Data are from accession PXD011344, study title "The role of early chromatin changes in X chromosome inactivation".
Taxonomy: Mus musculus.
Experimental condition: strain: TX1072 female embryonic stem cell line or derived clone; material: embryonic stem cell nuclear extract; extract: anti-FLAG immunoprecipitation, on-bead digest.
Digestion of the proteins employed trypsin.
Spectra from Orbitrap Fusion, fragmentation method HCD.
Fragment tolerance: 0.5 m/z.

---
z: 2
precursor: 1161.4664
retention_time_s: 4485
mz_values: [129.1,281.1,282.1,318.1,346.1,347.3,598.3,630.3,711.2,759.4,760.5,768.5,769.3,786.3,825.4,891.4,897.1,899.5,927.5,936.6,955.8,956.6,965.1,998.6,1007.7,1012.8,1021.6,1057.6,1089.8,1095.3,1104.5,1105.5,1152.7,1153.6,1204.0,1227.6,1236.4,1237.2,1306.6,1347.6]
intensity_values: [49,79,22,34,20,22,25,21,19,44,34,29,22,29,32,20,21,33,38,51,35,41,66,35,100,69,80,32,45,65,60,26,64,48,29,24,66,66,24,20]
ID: DEKKEESEESDDDMGFGLFD [0.99]
Calculated monoisotopic mass: 2320.9165 Da | Precursor error: +0.7 ppm | Intensity explained: 39% | Observed mass: 2320.918 Da
What each peak is:
mz,ion
1021.6,b18²⁺
281.1,y2
965.1,b17²⁺
1152.7,parent-H2O²⁺
1104.5,b9
936.6,b16²⁺
759.4,b6
768.5,y7-H2O
786.3,y7
1105.5,b9 isotope
598.3,y5
1306.6,b11
630.3,b5
1347.6,y12
711.2,b12²⁺